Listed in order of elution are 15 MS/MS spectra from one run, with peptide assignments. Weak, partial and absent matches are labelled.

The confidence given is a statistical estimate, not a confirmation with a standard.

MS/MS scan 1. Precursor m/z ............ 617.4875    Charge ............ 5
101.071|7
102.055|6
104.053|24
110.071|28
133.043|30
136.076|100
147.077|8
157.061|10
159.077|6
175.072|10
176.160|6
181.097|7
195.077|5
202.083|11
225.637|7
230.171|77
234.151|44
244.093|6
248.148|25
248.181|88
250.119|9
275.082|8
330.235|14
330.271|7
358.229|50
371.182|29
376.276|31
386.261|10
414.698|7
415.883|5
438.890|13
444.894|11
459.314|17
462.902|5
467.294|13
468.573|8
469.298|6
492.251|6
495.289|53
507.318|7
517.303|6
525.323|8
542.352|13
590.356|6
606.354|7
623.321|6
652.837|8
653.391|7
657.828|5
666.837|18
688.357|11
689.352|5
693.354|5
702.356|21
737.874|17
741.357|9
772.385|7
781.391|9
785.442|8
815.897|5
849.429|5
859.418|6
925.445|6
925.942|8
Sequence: none found

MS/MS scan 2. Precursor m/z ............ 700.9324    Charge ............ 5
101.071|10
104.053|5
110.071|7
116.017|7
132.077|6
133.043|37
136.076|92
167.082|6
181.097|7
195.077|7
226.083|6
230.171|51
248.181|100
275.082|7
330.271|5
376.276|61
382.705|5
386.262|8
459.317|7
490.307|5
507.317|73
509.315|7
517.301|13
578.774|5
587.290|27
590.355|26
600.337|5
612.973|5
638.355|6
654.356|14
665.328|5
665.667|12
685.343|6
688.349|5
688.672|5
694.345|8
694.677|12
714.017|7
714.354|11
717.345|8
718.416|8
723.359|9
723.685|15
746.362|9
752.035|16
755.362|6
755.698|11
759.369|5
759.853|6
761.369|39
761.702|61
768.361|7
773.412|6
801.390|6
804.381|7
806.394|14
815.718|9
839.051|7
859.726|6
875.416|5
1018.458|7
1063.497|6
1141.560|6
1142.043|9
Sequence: (tmt)-FERQHMDSSTSAASSSNYC(cam)NQMMK(tmt)SR at M+2
Conf.: 0.50
Could also be: anything else [0.50]
What each peak is: 101.071 Imm-Q, 104.053 Imm-M, 110.071 Imm-H, 133.043 Imm-C(cam), 136.076 Imm-Y, 230.171 tag ion, 578.774 b7-NH3++, 587.290 b7++, 759.853 b11-NH3++, 768.361 b11++, 773.412 b4-NH3, 1018.458 b17-NH3++

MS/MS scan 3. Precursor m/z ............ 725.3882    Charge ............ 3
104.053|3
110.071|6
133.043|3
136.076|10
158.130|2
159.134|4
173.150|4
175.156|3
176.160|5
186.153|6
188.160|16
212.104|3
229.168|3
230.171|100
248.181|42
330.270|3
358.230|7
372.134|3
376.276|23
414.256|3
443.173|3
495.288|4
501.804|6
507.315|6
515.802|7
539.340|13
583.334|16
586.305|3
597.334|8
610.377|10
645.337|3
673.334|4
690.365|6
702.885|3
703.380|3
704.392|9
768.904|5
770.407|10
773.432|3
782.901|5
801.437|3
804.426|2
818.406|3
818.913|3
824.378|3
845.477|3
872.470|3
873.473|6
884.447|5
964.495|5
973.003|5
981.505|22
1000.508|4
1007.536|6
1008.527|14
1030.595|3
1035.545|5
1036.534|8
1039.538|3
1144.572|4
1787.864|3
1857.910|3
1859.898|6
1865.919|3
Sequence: (tmt)-ET(-h2o)GSSK(tmt)YPNC(cam)AYK(tmt)
Conf.: 0.30
Could also be: (tmt)-ETGS(-h2o)SK(tmt)YPNC(cam)AYK(tmt) [0.25]; (tmt)-E(-h2o)TGSSK(tmt)YPNC(cam)AYK(tmt) [0.15]; (tmt)-ETGSS(-h2o)K(tmt)YPNC(cam)AYK(tmt) [0.15]
Same sequence; the site is what is uncertain.
Protein: Ribonuclease pancreatic (RNASE1, P61823) | Residues: 112-124
What each peak is under the best match: 133.043 Imm-C(cam), 136.076 Imm-Y, 230.171 tag ion, 372.134 internal PNC(cam), 376.276 y1, 414.256 a2, 443.173 internal PNC(cam)A, 515.802 b6++, 539.340 y2, 586.305 b4, 597.334 b7++, 610.377 y3, 645.337 a5, 673.334 b5, 702.885 b9++, 703.380 b9++ isotope, 770.407 y4, 782.901 b10++, 884.447 y5, 981.505 y6, 1030.595 b6, 1144.572 y7

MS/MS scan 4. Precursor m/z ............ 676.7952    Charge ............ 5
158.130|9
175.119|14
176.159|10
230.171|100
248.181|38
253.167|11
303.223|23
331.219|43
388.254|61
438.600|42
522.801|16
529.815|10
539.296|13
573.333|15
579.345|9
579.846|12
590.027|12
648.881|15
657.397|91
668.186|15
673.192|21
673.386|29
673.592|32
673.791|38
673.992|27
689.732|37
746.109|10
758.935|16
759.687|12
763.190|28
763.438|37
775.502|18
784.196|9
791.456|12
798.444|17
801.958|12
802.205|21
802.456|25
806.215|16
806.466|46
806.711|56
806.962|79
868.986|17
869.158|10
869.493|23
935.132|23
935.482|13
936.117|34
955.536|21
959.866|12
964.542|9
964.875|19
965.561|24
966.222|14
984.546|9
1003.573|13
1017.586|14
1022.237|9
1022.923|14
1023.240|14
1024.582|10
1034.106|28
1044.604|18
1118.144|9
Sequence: (tmt)-SPDGNK(tmt)SPAPK(tmt)PSDLRPGDVSGK(tmt)R at M+1
Conf.: 0.75
Could also be: anything else [0.25]
What each peak is: 175.119 y1, 230.171 tag ion, 388.254 y5++, 438.600 y10+++, 522.801 y8++, 648.881 y10-NH3++, 657.397 y10++, 673.192 prec-NH3^5, 689.732 y15+++, 775.502 y5, 798.444 y13-NH3++, 806.962 y13++, 1024.582 b14-H2O++, 1034.106 y15++, 1044.604 y8, 1118.144 y17++

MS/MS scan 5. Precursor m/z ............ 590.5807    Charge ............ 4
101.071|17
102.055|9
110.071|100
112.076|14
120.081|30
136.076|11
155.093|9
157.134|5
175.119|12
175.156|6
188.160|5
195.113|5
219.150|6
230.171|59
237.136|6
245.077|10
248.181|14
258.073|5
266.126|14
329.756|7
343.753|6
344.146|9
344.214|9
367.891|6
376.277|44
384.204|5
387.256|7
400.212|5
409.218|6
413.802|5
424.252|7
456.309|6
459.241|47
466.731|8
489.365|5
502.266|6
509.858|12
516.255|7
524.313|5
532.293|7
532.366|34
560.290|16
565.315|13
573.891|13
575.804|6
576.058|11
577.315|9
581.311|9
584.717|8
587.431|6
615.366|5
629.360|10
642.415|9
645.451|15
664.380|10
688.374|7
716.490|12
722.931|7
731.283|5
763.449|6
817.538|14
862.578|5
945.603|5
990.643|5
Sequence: NDTK(tmt)EDVFVHQTAIK(tmt)R
Conf.: 0.80
Could also be: anything else [0.20]
What each peak is: 101.071 Imm-Q, 102.055 Imm-E, 110.071 Imm-H, 120.081 Imm-F, 175.119 y1, 400.212 b5-H2O++, 409.218 b5++, 466.731 b6++, 516.255 b7++, 532.366 y2, 645.451 y3, 688.374 b4, 716.490 y4, 763.449 y11-NH3++, 817.538 y5, 945.603 y6

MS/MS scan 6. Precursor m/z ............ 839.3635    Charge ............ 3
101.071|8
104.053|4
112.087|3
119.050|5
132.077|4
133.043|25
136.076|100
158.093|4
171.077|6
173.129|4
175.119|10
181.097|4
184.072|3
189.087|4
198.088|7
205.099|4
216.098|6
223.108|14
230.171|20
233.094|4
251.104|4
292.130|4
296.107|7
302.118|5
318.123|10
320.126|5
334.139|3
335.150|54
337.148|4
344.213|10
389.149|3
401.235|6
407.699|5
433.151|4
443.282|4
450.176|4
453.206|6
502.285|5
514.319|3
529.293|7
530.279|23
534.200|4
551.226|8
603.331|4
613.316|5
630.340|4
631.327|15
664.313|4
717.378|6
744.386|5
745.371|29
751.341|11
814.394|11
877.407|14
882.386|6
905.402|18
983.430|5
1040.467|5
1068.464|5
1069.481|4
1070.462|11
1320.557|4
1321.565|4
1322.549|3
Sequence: (tmt)-NGQ(deam)TNC(cam)YQSYSTMSITDC(cam)R
Conf.: 0.85
Could also be: (tmt)-NGQTN(deam)C(cam)YQSYSTMSITDC(cam)R [0.05]
Same sequence; the site is what is uncertain.
Mods: a TMT 6/10/11-plex tag on the N-terminus, deamidation on Q3, carbamidomethylation on C6 and carbamidomethylation on C18 | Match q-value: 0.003 | Protein: Ribonuclease pancreatic (RNASE1, P61823) | Residues: 93-111
What each peak is under the best match: 101.071 Imm-Q, 104.053 Imm-M, 112.087 Imm-R-NH3, 133.043 Imm-C(cam), 136.076 Imm-Y, 158.093 y1-NH3, 171.077 internal ST-H2O, 175.119 y1, 189.087 internal ST, 198.088 internal TN-H2O, 205.099 internal TM-CO, 216.098 internal TN, 223.108 internal SY-CO, 230.171 tag ion, 233.094 internal TM, 251.104 internal SY, 292.130 internal YQ, 302.118 internal STM-H2O, 318.123 y2-NH3, 320.126 internal STM, 335.150 y2, 344.213 b1, 401.235 b2, 433.151 y3-NH3, 450.176 y3, 502.285 a3, 530.279 b3, 534.200 y4-NH3, 551.226 y4, 603.331 a4, 613.316 b4-H2O, 631.327 b4, 664.313 y5, 717.378 a5, 745.371 b5, 751.341 y6, 877.407 a6, 882.386 y7, 905.402 b6, 983.430 y8, 1040.467 a7, 1068.464 b7, 1070.462 y9, 1320.557 y11, 1321.565 y11 isotope

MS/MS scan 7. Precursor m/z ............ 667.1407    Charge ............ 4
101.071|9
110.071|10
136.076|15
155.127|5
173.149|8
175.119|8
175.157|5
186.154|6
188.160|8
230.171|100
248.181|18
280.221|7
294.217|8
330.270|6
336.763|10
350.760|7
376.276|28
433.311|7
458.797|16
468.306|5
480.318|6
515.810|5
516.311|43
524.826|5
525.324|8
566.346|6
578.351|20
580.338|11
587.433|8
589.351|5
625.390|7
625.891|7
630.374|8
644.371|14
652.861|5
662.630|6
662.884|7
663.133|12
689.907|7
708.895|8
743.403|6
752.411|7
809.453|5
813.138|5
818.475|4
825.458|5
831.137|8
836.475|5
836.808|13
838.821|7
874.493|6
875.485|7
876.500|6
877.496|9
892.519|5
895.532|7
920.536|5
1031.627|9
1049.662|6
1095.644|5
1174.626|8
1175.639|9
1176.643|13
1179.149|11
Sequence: (tmt)-K(tmt)ITDDQQESLNK(tmt)W(ox)K(tmt)
Conf.: 0.90
Mods: a TMT 6/10/11-plex tag on the N-terminus, a TMT 6/10/11-plex tag on K1, a TMT 6/10/11-plex tag on K12, oxidation on W13 and a TMT 6/10/11-plex tag on K14 | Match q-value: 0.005 | Protein: Lupus La protein homolog (Ssb, P32067) | Residues: 316-329
What each peak is: 101.071 Imm-Q, 230.171 tag ion, 294.217 b1++, 350.760 b2++, 376.276 y1, 458.797 b4++, 468.306 y3++, 516.311 b5++, 525.324 y4++, 578.351 y2, 580.338 b6++, 587.433 b1, 625.390 y6++, 625.891 y6++ isotope, 644.371 b7++, 662.630 prec-H2O++++, 662.884 prec-NH3++++, 663.133 prec-NH3++++ isotope, 689.907 y7++, 708.895 b8++, 743.403 b9-H2O++, 752.411 b9++, 809.453 y9-NH3++, 875.485 y10++, 1031.627 b5, 1049.662 y4

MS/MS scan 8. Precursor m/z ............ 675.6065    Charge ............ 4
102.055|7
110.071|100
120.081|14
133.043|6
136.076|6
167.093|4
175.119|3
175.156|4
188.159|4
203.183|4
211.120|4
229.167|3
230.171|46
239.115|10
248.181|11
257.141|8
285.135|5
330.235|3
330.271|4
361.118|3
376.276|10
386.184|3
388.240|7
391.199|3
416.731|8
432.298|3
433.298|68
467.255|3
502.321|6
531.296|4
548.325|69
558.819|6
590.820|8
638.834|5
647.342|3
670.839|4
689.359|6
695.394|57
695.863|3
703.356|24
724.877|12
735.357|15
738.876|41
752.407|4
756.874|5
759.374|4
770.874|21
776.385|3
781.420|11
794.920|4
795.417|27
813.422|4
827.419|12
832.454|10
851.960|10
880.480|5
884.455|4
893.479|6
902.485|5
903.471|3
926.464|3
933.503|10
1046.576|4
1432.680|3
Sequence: (tmt)-M(ox)ESTEK(tmt)C(cam)EAIITHFN(deam)GK(tmt)
Conf.: 0.99
Mods: a TMT 6/10/11-plex tag on the N-terminus, oxidation on M1, a TMT 6/10/11-plex tag on K6, carbamidomethylation on C7, deamidation on N15 and a TMT 6/10/11-plex tag on K17 | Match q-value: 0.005 | Protein: RNA-binding motif, single-stranded-interacting protein 2 (Rbms2, Q8VC70) | Residues: 184-200
What each peak is: 102.055 Imm-E, 110.071 Imm-H, 120.081 Imm-F, 133.043 Imm-C(cam), 211.120 internal TH-CO, 230.171 tag ion, 239.115 internal TH, 257.141 internal HF-CO, 285.135 internal HF, 361.118 internal C(cam)EA, 376.276 y1, 386.184 internal THF, 416.731 y5++, 433.298 y2, 467.255 y6++, 531.296 y3-NH3, 548.325 y3, 590.820 b6++, 647.342 internal EK(tmt)C(cam), 670.839 b7++, 695.394 y4, 735.357 b8++, 759.374 b5-CH4SO, 770.874 b9++, 776.385 internal EK(tmt)C(cam)E, 827.419 b10++, 832.454 y5, 933.503 y6

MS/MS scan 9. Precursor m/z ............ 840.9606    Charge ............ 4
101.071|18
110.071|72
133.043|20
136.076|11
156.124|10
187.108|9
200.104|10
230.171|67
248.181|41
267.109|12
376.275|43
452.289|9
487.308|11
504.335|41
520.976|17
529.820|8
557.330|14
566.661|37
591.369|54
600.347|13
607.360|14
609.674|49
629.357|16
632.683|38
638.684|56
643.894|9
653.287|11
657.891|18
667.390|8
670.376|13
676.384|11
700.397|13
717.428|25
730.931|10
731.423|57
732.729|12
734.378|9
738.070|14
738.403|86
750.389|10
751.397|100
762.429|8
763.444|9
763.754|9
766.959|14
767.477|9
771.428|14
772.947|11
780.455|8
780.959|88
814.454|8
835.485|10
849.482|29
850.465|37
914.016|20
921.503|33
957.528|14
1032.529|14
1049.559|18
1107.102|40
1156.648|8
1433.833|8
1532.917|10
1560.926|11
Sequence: (tmt)-RC(cam)K(tmt)PVNTFVHESLADVQAVC(cam)SQK(tmt)
Conf.: 0.99
Mods: a TMT 6/10/11-plex tag on the N-terminus, carbamidomethylation on C2, a TMT 6/10/11-plex tag on K3, carbamidomethylation on C20 and a TMT 6/10/11-plex tag on K23 | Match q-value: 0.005 | Protein: Ribonuclease pancreatic (RNASE1, P61823) | Residues: 65-87 | Termini: one end was not made by the enzyme
What each peak is: 101.071 Imm-Q, 110.071 Imm-H, 133.043 Imm-C(cam), 200.104 internal QA, 230.171 tag ion, 267.109 internal HE, 376.275 y1, 452.289 b3++, 487.308 y2-NH3, 504.335 y2, 520.976 b9+++, 566.661 b10+++, 591.369 y3, 607.360 b6++, 609.674 b11+++, 638.684 b12+++, 657.891 b7++, 676.384 b13+++, 731.423 b8++, 734.378 y4-NH3, 738.403 b15+++, 751.397 y4, 771.428 b16+++, 780.959 b9++, 849.482 b10++, 850.465 y5, 914.016 b11++, 921.503 y6, 957.528 b12++, 1032.529 y7-NH3, 1049.559 y7, 1107.102 b15++, 1156.648 b16++, 1532.917 a9, 1560.926 b9

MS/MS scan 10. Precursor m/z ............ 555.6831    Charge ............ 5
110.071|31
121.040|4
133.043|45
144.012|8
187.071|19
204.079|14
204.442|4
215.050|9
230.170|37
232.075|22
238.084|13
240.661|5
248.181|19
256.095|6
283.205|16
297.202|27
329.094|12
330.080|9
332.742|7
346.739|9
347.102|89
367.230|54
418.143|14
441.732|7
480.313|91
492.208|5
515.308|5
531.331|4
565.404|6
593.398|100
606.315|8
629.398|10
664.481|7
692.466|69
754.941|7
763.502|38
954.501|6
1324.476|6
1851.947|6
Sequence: not identified

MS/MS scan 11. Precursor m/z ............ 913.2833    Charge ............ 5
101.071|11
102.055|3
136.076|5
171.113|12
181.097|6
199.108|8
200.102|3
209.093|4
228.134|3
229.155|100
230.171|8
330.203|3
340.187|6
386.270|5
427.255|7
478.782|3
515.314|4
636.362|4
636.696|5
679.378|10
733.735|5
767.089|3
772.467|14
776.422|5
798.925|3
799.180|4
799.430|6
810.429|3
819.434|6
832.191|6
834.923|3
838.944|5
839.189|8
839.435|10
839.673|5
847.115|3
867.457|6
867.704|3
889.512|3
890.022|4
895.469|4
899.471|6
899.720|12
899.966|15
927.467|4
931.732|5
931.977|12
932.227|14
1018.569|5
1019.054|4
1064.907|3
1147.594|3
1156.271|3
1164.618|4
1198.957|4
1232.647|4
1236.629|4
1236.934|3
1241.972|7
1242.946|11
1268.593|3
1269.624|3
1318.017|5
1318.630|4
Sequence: (tmt)-RPTC(cam)VIMVK(tmt)PHEEYQETYDK(tmt)C(cam)LEEVQALPTPL at M+1
Conf.: 0.80
Could also be: (tmt)-RPTC(cam)VIMVK(tmt)PHEEYQ(deam)ETYDK(tmt)C(cam)LEEVQALPTPL [0.05]
Either deamidation, or the instrument picked a heavier isotope.
Protein: H/ACA ribonucleoprotein complex subunit 2 (Nhp2, Q9CRB2) | Residues: 122-153
What each peak is under the best match: 101.071 Imm-Q, 102.055 Imm-E, 136.076 Imm-Y, 171.113 internal PT-CO, 181.097 internal PT-H2O, 199.108 internal PT, 200.102 internal QA, 228.134 internal VQ, 229.155 y2, 230.171 tag ion, 330.203 y3, 386.270 b1, 427.255 y4, 478.782 b6++, 515.314 b9+++, 636.362 b12+++, 636.696 b12+++ isotope, 679.378 b13+++, 733.735 b14+++, 772.467 b9++, 776.422 b15+++, 819.434 b16+++, 889.512 b11++, 1018.569 b13++, 1064.907 b20+++, 1198.957 b23+++, 1241.972 b24+++

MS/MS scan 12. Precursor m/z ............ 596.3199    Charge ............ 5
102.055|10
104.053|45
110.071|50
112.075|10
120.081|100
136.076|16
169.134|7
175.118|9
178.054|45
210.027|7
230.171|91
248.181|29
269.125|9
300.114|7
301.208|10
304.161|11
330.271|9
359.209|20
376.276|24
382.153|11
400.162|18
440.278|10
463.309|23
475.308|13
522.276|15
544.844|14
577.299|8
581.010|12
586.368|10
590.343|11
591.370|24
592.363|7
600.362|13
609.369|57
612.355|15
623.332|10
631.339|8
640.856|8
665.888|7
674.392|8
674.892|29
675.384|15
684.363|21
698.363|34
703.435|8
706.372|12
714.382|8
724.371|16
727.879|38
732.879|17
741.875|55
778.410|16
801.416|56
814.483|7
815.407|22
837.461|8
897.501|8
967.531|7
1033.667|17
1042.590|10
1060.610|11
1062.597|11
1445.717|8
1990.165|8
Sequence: (tmt)-EYTTIC(cam)RLESFMET(-h2o)GK(tmt)GASK(tmt)
Conf.: 0.85
Could also be: anything else [0.15]
Mods: a TMT 6/10/11-plex tag on the N-terminus, carbamidomethylation on C6, dehydration on T14, a TMT 6/10/11-plex tag on K16 and a TMT 6/10/11-plex tag on K20 | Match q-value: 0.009 | Protein: Interferon-inducible double-stranded RNA-dependent protein kinase activator A (Prkra, Q9WTX2) | Residues: 158-177
What each peak is: 102.055 Imm-E, 104.053 Imm-M, 120.081 Imm-F, 136.076 Imm-Y, 230.171 tag ion, 359.209 b1, 376.276 y1, 463.309 y2, 522.276 b2, 544.844 y7++, 577.299 b7++, 591.370 y4, 600.362 y8-H2O++, 609.369 y8++, 623.332 b3, 665.888 y9-H2O++, 674.892 y9++, 698.363 b9++, 706.372 b4-H2O, 714.382 y15+++, 724.371 b4, 732.879 b10-H2O++, 741.875 b10++, 815.407 b11++, 837.461 b5

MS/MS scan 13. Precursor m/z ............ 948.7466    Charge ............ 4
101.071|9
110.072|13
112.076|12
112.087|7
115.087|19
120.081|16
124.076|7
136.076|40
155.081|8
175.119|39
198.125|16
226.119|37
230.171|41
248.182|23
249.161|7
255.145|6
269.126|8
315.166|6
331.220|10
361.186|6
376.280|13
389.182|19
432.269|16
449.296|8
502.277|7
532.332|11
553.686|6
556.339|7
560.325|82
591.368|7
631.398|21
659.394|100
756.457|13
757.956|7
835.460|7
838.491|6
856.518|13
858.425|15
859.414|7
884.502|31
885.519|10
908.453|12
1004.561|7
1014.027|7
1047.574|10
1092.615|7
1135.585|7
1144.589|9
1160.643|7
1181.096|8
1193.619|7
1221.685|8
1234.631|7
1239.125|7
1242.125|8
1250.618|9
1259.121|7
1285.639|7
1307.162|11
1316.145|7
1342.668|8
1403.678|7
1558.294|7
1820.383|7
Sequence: (tmt)-TTQVPQYILDDFIQNDRAAEC(cam)NIVVTQPRR at M+2
Conf.: 0.85
Could also be: anything else [0.15]
Mods: a TMT 6/10/11-plex tag on the N-terminus and carbamidomethylation on C21 | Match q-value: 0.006 | Protein: ATP-dependent RNA helicase A (Dhx9, O70133) | Residues: 420-449
What each peak is: 101.071 Imm-Q, 112.087 Imm-R-NH3, 120.081 Imm-F, 136.076 Imm-Y, 175.119 y1, 198.125 internal PQ-CO, 226.119 internal PQ, 230.171 tag ion, 331.220 b1, 389.182 internal PQY, 432.269 b2, 532.332 a3, 556.339 y4, 560.325 b3, 631.398 a4, 659.394 b4, 756.457 b5, 835.460 y14++, 838.491 y7-NH3, 856.518 a6, 884.502 b6, 1014.027 y17++, 1047.574 b7, 1135.585 y19-NH3++, 1160.643 b8, 1250.618 y21-NH3++, 1259.121 y21++, 1307.162 y22-NH3++, 1558.294 b25-H2O++

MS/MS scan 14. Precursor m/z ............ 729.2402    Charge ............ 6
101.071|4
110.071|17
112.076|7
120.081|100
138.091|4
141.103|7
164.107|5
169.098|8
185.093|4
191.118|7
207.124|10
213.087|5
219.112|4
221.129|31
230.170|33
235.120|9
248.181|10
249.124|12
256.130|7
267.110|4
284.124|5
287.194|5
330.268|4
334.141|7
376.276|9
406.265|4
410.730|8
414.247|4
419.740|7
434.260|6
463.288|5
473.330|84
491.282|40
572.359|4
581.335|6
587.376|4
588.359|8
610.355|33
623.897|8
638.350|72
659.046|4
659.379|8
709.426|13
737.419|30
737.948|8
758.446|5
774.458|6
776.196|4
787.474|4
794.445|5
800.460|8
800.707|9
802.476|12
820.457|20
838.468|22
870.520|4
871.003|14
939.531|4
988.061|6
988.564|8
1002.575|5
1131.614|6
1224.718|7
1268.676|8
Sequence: (tmt)-GFGFVTFADPASVDK(tmt)VLGQPHHELDSK(tmt)TIDPK(tmt) at M+1
Conf.: 0.95
Could also be: (tmt)-GFGFVTFADPASVDK(tmt)VLGQ(deam)PHHELDSK(tmt)TIDPK(tmt) [0.05]
Either deamidation, or the instrument picked a heavier isotope.
Mods: a TMT 6/10/11-plex tag on the N-terminus, a TMT 6/10/11-plex tag on K15, a TMT 6/10/11-plex tag on K27 and a TMT 6/10/11-plex tag on K32 | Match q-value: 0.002 | Protein: RNA-binding protein Musashi homolog 2 (Msi2, Q920Q6) | Residues: 63-94
What each peak is under the best match: 101.071 Imm-Q, 110.071 Imm-H, 120.081 Imm-F, 141.103 internal PA-CO, 169.098 internal PA, 185.093 internal DP-CO, 191.118 internal FA-CO, 207.124 internal PH-CO, 213.087 internal DP, 219.112 internal FA, 221.129 internal TF-CO, 230.170 tag ion, 235.120 internal PH, 249.124 internal TF, 256.130 internal PAS, 267.110 internal HE, 284.124 internal ADP, 287.194 b1, 334.141 internal FAD, 376.276 y1, 406.265 a2, 434.260 b2, 463.288 a3, 473.330 y2, 491.282 b3, 572.359 internal VDK(tmt), 588.359 y3, 610.355 a4, 623.897 y7++, 638.350 b4, 659.046 y13+++, 659.379 y13+++ isotope, 709.426 a5, 737.419 b5, 737.948 y9++, 802.476 y5, 820.457 b6-H2O, 838.468 b6, 871.003 y11++, 939.531 y12++, 988.061 y13++, 988.564 y13++ isotope, 1268.676 b10

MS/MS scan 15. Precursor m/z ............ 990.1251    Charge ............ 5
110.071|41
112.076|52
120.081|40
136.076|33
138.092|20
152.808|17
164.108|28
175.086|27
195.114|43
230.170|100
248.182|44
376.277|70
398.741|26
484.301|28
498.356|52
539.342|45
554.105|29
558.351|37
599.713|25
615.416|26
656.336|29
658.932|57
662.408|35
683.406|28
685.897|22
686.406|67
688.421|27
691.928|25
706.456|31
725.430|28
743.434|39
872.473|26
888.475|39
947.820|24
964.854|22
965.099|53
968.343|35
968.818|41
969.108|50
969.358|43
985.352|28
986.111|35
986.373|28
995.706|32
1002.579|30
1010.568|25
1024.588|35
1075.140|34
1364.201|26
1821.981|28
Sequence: (tmt)-VK(tmt)VPLPHSILSESSDVC(cam)LFTK(tmt)DEFDSPEQTEGFYK(tmt) at M+1
Conf.: 0.75
Could also be: (tmt)-VK(tmt)VPLPHSILSESSDVC(cam)LFTK(tmt)DEFDSPEQ(deam)TEGFYK(tmt) [0.10]
Either deamidation, or the instrument picked a heavier isotope.
Protein: Ribosomal L1 domain-containing protein 1 (Rsl1d1, Q8BVY0) | Residues: 80-114
What each peak is under the best match: 110.071 Imm-H, 120.081 Imm-F, 136.076 Imm-Y, 230.170 tag ion, 376.277 y1, 498.356 b5++, 539.342 y2, 615.416 b7++, 658.932 b8++, 683.406 b15+++, 686.406 y3, 706.456 b9-H2O++, 743.434 y4, 872.473 y5, 995.706 b5, 1024.588 b15++

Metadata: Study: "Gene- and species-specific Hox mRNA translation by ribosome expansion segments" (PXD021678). The sample comes from Mus musculus. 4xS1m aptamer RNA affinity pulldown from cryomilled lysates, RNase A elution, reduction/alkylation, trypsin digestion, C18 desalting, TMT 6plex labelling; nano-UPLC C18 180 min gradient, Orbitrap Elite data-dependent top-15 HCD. Conditions of this sample: strain: C3H/10T1/2; material: cell lysate; extract: 4xS1m aptamer RNA pulldown, RNase A eluate. The peptides result from digestion with trypsin. Spectra from LTQ Orbitrap Elite, fragmentation method HCD.